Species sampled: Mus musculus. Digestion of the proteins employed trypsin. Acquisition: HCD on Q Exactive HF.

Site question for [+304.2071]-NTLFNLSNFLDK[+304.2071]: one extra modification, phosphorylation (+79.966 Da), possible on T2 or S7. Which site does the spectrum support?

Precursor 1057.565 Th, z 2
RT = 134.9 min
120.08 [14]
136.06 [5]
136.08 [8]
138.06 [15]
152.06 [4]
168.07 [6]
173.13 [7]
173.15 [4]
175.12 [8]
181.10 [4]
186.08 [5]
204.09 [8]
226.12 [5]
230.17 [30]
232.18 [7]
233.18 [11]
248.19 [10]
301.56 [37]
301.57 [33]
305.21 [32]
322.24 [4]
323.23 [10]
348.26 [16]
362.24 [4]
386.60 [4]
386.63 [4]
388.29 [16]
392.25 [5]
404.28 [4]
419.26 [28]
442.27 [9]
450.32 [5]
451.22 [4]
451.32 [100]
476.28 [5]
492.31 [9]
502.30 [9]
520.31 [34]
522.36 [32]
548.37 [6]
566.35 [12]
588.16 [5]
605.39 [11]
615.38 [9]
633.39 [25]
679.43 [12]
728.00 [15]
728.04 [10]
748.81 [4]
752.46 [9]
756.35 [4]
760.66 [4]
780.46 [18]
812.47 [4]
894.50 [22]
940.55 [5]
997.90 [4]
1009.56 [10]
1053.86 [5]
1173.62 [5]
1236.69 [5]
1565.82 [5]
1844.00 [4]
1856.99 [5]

A fit to b2 at 520.31, b3 at 633.39 and b5 at 894.50 is obtained with S7 and not with T2. It sits on S7: [+304.2071]-NTLFNLS[+79.9663]NFLDK[+304.2071].

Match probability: 0.99
Labelled peaks: 451.32 y1 | 566.35 y2 | 679.43 y3 | 940.55 y5 | 419.26 b1 | 520.31 b2 | 633.39 b3 | 780.46 b4 | 894.50 b5 | 1009.56 y6-98 | 1236.69 y8-98 | 502.30 b2-18 | 615.38 b3-18 | 1565.82 b11-98 | 492.31 a2 | 605.39 a3 | 752.46 a4 | 120.08 imm F | 305.21 cleaved tag